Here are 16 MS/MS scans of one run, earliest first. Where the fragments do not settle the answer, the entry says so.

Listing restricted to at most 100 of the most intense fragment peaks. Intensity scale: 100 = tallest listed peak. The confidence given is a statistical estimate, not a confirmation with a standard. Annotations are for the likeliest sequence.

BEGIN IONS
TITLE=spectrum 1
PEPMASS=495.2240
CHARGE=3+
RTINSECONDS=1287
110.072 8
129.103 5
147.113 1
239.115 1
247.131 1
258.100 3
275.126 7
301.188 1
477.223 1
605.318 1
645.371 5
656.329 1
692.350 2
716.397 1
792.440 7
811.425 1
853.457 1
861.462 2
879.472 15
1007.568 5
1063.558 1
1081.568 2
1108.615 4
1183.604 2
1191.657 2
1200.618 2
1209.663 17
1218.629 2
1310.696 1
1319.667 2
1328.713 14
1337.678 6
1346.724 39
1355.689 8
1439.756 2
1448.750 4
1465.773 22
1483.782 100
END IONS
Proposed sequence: unassigned

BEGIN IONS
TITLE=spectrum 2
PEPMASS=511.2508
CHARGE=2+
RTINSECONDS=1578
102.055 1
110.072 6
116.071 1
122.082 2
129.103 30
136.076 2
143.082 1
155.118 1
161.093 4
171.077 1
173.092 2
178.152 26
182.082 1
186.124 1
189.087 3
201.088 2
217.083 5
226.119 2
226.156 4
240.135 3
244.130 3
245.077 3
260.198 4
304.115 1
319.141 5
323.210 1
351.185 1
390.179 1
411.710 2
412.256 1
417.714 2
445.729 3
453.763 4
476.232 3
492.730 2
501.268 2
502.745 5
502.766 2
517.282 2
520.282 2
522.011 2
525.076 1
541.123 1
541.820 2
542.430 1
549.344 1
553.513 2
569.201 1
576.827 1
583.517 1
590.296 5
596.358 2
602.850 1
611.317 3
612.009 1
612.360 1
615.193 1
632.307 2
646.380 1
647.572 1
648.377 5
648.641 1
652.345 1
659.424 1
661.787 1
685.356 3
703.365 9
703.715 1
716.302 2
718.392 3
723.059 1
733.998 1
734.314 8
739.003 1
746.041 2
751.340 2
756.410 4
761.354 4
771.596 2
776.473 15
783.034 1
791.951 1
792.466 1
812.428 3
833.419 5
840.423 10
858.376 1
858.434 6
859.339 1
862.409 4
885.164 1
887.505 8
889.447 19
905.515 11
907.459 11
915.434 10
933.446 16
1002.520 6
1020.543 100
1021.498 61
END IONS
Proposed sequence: no reliable match

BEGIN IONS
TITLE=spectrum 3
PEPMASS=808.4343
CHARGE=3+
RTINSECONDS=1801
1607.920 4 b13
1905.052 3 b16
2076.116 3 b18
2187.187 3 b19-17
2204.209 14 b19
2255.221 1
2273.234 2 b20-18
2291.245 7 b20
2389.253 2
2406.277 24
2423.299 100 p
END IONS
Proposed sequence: IQRTPKIQVYSRHPAENGKSN
Match confidence: likely

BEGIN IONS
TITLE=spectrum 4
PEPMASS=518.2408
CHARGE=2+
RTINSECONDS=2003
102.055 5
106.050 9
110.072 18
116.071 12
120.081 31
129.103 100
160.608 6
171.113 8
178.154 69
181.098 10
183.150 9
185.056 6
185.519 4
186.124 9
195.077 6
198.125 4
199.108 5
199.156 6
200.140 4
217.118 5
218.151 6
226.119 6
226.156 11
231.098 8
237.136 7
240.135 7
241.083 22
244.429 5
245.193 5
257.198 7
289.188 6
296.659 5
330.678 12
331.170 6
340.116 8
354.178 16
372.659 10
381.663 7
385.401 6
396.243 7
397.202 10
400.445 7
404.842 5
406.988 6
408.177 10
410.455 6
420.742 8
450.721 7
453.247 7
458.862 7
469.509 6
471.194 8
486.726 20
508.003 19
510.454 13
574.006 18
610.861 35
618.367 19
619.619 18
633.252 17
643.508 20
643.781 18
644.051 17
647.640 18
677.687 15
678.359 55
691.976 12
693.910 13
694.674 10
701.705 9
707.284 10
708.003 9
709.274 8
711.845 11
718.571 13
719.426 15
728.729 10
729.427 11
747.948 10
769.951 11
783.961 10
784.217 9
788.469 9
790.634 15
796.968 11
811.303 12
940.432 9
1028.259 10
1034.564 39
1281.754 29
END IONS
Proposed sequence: no peptide assigned

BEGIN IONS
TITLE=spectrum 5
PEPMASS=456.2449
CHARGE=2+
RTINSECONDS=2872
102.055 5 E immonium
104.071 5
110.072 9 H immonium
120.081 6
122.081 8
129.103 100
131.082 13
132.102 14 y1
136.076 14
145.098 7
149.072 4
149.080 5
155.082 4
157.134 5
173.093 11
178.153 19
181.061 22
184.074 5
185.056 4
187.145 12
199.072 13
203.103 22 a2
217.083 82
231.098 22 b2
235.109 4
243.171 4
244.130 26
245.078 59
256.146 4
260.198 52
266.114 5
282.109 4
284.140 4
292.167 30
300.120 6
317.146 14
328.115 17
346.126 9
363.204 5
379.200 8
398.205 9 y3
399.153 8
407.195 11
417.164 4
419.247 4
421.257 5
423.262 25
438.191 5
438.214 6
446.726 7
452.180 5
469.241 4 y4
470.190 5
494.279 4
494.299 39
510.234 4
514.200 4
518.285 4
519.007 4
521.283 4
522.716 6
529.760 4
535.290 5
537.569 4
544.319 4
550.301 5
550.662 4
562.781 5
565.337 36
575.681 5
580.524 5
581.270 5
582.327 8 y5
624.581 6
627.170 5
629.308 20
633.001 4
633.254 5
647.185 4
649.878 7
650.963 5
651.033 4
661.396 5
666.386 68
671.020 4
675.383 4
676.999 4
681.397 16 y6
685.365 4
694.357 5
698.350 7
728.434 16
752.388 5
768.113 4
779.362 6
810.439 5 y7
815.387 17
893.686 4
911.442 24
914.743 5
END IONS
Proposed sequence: TEVLAHEI
Match confidence: probable
Elemental formula: C40H66N10O14
Monoisotopic mass: 910.4760 Da
Organism: Homo sapiens
Order taken from the database: H6-E7

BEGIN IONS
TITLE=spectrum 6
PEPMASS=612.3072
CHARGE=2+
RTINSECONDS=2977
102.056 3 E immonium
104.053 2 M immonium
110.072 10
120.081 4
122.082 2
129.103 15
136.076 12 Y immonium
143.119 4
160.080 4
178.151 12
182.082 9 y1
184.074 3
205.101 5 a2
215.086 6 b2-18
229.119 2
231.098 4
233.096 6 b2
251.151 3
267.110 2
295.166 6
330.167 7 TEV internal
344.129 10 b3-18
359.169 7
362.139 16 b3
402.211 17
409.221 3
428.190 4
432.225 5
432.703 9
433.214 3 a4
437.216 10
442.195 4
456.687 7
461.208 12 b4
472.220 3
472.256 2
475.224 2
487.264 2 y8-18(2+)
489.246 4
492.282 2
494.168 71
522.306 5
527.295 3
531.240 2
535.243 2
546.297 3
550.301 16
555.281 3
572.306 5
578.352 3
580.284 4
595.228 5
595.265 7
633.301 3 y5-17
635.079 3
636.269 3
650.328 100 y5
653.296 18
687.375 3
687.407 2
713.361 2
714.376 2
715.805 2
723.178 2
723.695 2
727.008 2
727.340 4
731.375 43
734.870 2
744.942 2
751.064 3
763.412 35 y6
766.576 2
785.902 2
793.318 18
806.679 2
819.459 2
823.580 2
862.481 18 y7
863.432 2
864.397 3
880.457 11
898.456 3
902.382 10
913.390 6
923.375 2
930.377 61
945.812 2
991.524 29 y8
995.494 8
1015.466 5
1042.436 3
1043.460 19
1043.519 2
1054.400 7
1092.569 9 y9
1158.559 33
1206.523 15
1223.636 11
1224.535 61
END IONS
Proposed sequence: MTEVLPSQRY
Match confidence: confident
Elemental formula: C53H86N14O17S
Monoisotopic mass: 1222.6016 Da
Order taken from the database: P6-R9

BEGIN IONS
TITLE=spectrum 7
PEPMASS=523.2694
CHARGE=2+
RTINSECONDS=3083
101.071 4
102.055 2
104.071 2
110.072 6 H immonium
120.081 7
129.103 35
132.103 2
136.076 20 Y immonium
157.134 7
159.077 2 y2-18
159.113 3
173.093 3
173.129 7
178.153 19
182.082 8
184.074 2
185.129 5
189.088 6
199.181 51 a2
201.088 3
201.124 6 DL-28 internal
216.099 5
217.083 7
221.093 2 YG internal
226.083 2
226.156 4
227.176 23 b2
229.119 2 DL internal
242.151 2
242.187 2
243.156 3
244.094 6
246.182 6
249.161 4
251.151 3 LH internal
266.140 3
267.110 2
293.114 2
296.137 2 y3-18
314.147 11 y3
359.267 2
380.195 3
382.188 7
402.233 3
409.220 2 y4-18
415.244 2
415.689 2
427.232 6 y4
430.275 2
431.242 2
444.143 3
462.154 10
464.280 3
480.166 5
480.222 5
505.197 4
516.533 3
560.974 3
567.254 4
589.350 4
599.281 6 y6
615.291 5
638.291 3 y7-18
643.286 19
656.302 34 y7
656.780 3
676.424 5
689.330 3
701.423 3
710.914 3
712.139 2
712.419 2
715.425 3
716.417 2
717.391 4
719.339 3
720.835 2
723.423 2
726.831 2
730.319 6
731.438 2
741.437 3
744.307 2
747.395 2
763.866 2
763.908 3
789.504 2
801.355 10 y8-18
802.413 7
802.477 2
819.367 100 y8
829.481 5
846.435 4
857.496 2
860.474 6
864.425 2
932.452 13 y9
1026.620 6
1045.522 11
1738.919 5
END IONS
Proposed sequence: LLYGGDLHSA
Match confidence: confident
Elemental formula: C47H72N12O15
Monoisotopic mass: 1044.5240 Da
Organism: Homo sapiens
Order taken from the database: G5-D6, H8-A10

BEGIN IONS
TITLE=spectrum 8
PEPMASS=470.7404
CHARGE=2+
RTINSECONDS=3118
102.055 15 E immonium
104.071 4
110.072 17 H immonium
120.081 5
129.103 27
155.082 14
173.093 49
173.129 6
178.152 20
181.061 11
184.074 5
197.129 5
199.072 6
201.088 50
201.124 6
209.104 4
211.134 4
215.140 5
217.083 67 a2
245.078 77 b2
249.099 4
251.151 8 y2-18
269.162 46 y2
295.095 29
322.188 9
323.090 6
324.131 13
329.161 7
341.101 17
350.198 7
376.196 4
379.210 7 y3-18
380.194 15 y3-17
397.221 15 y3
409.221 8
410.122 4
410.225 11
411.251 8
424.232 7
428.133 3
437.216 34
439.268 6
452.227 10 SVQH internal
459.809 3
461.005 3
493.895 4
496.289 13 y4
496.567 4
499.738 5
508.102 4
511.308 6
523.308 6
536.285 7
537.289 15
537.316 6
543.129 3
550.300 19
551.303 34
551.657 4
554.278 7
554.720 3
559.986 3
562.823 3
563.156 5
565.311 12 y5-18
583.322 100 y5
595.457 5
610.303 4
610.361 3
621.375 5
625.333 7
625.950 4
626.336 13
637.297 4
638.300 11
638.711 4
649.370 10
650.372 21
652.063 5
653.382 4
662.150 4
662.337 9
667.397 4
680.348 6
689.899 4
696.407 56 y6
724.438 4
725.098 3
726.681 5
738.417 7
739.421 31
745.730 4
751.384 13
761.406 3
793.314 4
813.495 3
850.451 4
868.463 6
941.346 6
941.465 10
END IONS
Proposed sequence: DEISVQHI
Match confidence: probable
Elemental formula: C40H65N11O15
Monoisotopic mass: 939.4662 Da
Organism: Homo sapiens
Order taken from the database: D1-E2, H7-I8
Looks chimeric with: AEIDAHLVA [z=2] - b2 (201.088); y4 (439.268); y6 (625.333); b6 (637.297); y7 (738.417)

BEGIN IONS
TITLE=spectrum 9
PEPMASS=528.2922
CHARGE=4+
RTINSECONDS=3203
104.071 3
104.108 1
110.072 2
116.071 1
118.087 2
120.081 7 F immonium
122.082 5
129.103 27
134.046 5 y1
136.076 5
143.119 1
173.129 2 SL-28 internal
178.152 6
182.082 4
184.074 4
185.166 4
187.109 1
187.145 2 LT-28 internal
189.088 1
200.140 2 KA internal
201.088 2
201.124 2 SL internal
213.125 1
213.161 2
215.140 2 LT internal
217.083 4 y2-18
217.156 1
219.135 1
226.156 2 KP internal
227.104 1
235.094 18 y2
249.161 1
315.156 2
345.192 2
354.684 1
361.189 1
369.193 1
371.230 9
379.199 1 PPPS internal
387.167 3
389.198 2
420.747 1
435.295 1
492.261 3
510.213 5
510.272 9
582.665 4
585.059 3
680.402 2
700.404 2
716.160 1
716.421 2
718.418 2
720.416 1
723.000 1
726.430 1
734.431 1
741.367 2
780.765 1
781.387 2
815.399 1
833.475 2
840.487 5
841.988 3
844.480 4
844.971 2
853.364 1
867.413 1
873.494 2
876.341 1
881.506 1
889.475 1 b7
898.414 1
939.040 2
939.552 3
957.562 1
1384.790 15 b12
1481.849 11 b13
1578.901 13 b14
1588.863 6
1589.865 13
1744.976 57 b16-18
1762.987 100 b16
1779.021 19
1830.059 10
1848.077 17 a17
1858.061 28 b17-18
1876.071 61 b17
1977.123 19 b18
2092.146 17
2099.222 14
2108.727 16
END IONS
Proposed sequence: (+42.01)-MNRLFGKAKPKAPPPSLTD
Match confidence: probable
Elemental formula: C95H156N26O26S
Monoisotopic mass: 2109.1405 Da
Organism: Homo sapiens
Order taken from the database: M1-K7, A8-A12, P15-S16

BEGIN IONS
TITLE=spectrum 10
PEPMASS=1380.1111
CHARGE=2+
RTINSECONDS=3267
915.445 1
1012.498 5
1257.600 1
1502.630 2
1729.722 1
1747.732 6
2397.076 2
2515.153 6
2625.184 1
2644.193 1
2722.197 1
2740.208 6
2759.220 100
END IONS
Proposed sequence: not identified

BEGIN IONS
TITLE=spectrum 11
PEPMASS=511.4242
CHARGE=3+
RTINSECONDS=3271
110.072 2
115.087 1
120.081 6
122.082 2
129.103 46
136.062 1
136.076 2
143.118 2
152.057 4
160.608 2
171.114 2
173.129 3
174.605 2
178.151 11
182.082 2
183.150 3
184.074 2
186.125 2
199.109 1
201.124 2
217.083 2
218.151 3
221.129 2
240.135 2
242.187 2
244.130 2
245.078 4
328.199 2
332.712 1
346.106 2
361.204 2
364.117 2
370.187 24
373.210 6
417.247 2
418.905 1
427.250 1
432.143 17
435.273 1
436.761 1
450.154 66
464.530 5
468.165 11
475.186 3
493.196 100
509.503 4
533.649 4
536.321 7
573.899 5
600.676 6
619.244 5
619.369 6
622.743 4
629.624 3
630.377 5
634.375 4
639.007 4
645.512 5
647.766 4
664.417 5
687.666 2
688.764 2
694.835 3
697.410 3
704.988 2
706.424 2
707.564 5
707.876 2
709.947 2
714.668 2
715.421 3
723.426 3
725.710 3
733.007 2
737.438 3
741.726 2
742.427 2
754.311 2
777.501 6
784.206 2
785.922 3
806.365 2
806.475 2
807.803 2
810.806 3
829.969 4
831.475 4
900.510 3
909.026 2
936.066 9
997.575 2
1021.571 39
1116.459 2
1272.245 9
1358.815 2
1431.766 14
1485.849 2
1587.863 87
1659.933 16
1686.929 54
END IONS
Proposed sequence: unassigned

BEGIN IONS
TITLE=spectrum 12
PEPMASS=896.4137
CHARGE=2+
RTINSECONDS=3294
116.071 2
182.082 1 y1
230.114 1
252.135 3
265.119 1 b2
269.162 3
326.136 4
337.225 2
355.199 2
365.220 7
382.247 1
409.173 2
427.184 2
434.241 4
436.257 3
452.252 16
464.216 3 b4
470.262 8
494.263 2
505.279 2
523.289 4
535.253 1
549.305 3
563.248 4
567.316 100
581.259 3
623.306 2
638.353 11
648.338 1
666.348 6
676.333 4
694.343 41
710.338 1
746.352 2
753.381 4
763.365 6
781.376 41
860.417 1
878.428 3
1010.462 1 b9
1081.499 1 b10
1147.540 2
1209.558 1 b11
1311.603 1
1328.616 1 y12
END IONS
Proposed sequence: YTAQPTQGYAQTTQAY
Match confidence: probable
Elemental formula: C79H114N20O28
Monoisotopic mass: 1790.8111 Da
Organism: Homo sapiens
Order taken from the database: Y1-T2, A3-Q4, P5-Y9, T12-A15

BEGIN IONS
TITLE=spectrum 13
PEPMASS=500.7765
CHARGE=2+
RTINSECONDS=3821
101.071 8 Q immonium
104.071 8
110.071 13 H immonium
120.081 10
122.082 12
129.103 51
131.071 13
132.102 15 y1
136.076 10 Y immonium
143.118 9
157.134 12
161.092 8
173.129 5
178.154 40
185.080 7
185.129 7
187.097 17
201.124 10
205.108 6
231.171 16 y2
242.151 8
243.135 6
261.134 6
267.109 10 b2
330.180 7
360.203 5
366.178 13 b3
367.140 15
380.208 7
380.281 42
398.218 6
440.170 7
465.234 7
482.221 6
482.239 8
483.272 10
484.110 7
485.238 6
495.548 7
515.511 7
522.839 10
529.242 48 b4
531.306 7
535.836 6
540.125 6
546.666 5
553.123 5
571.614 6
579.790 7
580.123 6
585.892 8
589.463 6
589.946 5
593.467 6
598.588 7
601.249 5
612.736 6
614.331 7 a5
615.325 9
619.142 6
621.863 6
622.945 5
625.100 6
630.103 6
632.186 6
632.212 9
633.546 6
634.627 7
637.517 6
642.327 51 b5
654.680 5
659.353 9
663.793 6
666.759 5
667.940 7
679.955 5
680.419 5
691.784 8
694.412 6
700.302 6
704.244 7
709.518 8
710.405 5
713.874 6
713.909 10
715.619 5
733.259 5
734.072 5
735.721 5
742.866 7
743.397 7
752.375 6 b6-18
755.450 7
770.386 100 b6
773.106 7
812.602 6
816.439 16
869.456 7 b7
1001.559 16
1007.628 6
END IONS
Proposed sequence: HEVYLQVL
Match confidence: probable
Elemental formula: C47H73N11O13
Monoisotopic mass: 999.5389 Da
Organism: Homo sapiens
Order taken from the database: H1-E2

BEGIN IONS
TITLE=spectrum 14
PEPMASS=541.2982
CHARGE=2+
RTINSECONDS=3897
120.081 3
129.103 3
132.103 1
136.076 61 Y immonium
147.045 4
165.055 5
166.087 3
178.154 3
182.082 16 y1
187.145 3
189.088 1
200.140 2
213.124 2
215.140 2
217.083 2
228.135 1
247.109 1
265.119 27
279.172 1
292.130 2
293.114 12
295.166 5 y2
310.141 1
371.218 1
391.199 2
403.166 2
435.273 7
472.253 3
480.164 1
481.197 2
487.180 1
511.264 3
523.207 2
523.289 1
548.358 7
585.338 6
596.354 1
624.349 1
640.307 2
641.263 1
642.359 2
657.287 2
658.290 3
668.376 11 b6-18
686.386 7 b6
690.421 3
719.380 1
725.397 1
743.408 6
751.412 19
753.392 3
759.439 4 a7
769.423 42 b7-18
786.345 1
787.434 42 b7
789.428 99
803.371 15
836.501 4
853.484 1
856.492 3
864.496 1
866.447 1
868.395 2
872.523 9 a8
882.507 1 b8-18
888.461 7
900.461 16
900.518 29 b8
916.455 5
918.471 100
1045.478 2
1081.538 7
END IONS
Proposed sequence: KSIDNKTLY
Match confidence: probable
Runners-up: RLDSLTTLY (unlikely)
Elemental formula: C48H80N12O16
Monoisotopic mass: 1080.5815 Da
Organism: Homo sapiens
Order taken from the database: K1-K6

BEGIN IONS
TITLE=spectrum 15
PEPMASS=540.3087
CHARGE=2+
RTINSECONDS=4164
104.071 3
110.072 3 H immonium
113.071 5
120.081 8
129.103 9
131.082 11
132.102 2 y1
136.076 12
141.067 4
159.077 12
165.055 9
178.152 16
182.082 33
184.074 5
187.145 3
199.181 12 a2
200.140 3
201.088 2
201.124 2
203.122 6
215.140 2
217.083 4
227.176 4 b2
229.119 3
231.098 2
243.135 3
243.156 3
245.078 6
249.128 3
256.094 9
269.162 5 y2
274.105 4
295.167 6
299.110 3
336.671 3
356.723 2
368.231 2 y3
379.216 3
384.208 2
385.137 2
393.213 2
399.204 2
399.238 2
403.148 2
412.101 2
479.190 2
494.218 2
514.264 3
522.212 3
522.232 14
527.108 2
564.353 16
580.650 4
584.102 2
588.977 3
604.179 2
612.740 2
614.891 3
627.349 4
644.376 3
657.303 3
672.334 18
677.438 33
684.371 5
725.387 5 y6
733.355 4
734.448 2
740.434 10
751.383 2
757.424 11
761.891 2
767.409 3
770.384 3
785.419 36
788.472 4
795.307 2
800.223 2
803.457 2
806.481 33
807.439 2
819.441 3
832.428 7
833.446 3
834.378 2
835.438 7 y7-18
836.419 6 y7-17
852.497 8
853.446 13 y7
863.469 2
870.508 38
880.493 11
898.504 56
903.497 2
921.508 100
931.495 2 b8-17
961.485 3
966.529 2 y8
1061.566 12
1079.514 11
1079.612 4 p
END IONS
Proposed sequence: LLQEDLVHI
Match confidence: probable
Elemental formula: C49H82N12O15
Monoisotopic mass: 1078.6023 Da
Organism: Homo sapiens
Order taken from the database: E4-L6
Looks chimeric with: GTDELRLLY [z=2] - b2 (159.077); y1 (182.082); b3 (274.105); y2 (295.167); b4 (403.148); y4 (564.353); b6 (672.334); y5 (677.438); b7 (785.419); y6 (806.481); b8 (898.504); y7 (921.508)

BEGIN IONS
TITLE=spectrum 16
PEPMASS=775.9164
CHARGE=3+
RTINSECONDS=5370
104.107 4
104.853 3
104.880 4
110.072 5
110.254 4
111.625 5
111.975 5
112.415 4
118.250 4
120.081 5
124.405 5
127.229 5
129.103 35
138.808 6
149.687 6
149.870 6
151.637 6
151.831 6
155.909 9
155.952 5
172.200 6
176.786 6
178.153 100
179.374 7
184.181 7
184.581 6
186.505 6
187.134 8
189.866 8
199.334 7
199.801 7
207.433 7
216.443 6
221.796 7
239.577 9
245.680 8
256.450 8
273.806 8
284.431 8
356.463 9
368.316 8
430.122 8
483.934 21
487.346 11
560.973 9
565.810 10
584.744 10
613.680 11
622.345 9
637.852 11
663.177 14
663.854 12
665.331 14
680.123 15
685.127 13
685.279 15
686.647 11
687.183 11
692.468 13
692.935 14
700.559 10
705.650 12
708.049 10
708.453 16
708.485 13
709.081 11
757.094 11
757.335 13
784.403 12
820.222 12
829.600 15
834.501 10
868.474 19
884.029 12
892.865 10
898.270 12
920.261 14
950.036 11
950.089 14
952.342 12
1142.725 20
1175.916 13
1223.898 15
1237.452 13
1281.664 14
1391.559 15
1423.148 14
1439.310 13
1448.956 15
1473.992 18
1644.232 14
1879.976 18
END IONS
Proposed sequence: not identified

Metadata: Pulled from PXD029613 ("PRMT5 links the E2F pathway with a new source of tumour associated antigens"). Sampled organism(s): Homo sapiens. Experimental condition: strain: HCT116; material: colon cancer cells. No protease digestion was performed before the peptides were measured. Spectra were acquired on Orbitrap Fusion Lumos.